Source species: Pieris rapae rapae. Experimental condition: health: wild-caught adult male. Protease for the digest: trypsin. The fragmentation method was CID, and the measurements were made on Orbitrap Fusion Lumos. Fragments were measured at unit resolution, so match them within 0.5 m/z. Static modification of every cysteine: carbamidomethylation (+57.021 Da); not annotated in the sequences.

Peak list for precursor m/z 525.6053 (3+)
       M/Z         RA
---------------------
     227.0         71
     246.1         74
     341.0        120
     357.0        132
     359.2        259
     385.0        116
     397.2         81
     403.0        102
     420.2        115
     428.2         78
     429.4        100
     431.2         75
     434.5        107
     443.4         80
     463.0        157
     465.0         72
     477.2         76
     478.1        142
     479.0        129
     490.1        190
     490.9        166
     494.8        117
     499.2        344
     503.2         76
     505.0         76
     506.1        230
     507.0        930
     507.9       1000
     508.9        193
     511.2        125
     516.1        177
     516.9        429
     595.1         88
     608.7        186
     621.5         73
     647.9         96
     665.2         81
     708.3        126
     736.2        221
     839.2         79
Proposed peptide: YKGFVLMDDFLAR (confident)
Molecular formula: C74H111N17O19S
Cleavages seen: 6 of 12
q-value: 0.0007
Order not fixed by the main ion series: Y1-V5, A12-R13
Identified fragments: 246.1 (y2), 341.0 (y3-H2O), 359.2 (y3), 420.2 (b7²⁺), 434.5 (y7²⁺), 478.1 (b4-H2O or b8²⁺), 506.1 (y4), 595.1 (b5), 608.7 (b10²⁺), 665.2 (b11²⁺), 708.3 (b6), 736.2 (y6), 839.2 (b7)